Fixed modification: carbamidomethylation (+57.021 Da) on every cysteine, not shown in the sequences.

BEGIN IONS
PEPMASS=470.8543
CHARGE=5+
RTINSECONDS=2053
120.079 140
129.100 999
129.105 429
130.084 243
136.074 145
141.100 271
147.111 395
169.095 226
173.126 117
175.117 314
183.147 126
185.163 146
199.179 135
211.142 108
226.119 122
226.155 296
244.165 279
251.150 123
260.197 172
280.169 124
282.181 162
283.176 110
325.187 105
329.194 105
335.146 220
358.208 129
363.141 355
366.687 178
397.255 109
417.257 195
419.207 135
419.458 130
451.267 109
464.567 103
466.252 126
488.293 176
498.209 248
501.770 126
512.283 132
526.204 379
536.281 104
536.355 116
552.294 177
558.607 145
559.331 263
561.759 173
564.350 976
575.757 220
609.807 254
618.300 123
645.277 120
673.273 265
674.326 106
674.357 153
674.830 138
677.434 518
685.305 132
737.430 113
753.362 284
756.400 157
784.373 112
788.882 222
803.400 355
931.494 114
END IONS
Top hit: LGPKPALPAGTEDTAKEDAANRK
Assignment confidence: confident
Modifications: none
Chemical formula: C100H168N30O35
Precursor error: +2.7 ppm
Backbone bonds with an ion: 15 of 22
Neutral mass: 2349.235 Da
Order taken from the database: L1-A6, G10-T11, N21-R22
Labelled peaks:
mz,ion
130.084,y1-NH3
147.111,y1
226.119,PAG internal
280.169,y5++
282.181,PAL internal
283.176,GPK internal
417.257,y3
466.252,y8++
488.293,y4
501.770,y9++
536.355,a6
552.294,y10++
558.607,y16+++
559.331,y5
564.350,b6
609.807,y11++
674.326,y12++
674.357,y6
674.830,y12++ 13C
677.434,b7
753.362,y14++
788.882,y15++
803.400,y7
931.494,y8

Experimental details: Organism: Homo sapiens. Conditions of this sample: clinical group: histologically normal; time: fetal; material: liver; extract: basic reversed-phase peptide fractionation; method: basic reversed-phase fractionation, LTQ Orbitrap Elite; fraction: 23. Fragmentation mode: HCD.